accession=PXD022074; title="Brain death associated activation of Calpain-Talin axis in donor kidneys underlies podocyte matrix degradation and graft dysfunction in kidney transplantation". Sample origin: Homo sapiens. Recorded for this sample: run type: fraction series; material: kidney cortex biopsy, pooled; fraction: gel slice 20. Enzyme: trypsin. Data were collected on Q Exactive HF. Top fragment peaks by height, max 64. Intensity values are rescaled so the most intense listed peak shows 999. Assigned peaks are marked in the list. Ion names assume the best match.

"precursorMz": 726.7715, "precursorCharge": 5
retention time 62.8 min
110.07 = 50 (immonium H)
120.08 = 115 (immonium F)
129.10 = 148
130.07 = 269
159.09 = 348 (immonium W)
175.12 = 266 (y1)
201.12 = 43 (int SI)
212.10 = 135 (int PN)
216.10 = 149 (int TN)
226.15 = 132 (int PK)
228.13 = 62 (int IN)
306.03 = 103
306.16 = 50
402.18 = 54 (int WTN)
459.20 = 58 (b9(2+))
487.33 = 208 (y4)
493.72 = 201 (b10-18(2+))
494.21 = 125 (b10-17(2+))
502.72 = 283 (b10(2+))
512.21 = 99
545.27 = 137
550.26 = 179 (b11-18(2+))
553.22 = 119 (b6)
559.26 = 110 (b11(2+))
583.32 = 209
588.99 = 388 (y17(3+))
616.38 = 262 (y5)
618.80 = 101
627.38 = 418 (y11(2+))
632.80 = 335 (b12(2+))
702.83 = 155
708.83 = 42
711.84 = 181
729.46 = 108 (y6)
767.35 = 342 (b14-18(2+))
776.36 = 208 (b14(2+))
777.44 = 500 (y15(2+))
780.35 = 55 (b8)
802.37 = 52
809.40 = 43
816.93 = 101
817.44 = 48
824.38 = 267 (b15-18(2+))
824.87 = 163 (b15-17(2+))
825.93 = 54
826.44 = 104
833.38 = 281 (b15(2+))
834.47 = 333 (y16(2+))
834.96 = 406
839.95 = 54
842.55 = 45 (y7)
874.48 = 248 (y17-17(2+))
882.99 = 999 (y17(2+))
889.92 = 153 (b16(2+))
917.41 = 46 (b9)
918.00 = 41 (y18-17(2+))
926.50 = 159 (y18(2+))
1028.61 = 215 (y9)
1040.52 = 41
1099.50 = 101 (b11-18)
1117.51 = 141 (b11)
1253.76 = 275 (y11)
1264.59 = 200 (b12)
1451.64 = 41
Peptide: FN(-17.03)GGGHINHSIFWTNLSPNGGGEPKGELLEAIKR
Reliability: possible, 55%
Other contenders: FNGGGHIN(-17.03)HSIFWTNLSPNGGGEPKGELLEAIKR (unlikely, 15%)